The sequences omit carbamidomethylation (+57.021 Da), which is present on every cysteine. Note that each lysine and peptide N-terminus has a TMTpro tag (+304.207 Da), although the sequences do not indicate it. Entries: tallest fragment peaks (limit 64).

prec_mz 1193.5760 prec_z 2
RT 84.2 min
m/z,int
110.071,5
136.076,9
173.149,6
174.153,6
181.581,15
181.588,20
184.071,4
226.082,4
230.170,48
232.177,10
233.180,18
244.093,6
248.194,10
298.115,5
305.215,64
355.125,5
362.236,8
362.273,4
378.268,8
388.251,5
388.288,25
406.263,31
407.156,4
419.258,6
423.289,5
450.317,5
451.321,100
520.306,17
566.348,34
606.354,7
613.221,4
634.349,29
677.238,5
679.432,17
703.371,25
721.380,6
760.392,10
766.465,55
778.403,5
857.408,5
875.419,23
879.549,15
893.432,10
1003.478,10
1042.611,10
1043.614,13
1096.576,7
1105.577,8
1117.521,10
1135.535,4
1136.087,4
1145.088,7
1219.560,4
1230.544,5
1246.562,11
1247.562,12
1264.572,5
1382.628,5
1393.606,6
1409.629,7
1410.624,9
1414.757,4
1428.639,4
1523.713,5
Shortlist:
1. TNNSGDQNEY(+79.97)ISLDK: 50%
2. TNNS(+79.97)GDQNEYISLDK: 45%
The doubt is over which residue is modified.
Protein match: Uncharacterized protein (PF3D7_1435600, Q8ILA8)
Measured neutral mass: 2385.137 Da
Assignments (top candidate): 136.076 (imm Y), 244.093 (internal DQ), 305.215 (whole tag), 378.268 (a1), 406.263 (b1), 451.321 (y1), 520.306 (b2), 566.348 (y2), 606.354 (a3), 634.349 (b3), 679.432 (y3), 703.371 (b4-H2O), 721.380 (b4), 760.392 (b5-H2O), 766.465 (y4), 778.403 (b5), 875.419 (b6-H2O), 879.549 (y5), 893.432 (b6), 1003.478 (b7-H2O), 1117.521 (b8-H2O), 1135.535 (b8), 1246.562 (b9-H2O), 1247.562 (b9-H2O+i), 1264.572 (b9)

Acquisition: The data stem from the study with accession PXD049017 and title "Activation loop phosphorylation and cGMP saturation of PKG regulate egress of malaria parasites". The analysed material came from Plasmodium falciparum 3D7. Sample details: strain: 3D7; material: schizonts; treatment: compound 2 for 2 h then washout for 15 min; extract: phosphopeptides (SMOAC TiO2 and Fe-NTA), high pH reversed-phase fraction; tmt mix: PKG-GFP control, pkg T695A and pkg T695E lines (rapamycin treated), 3 biological x 2 technical replicates; fraction: 4. Proteins were subjected to digestion with trypsin. Note that the data were acquired on Orbitrap Eclipse with HCD fragmentation.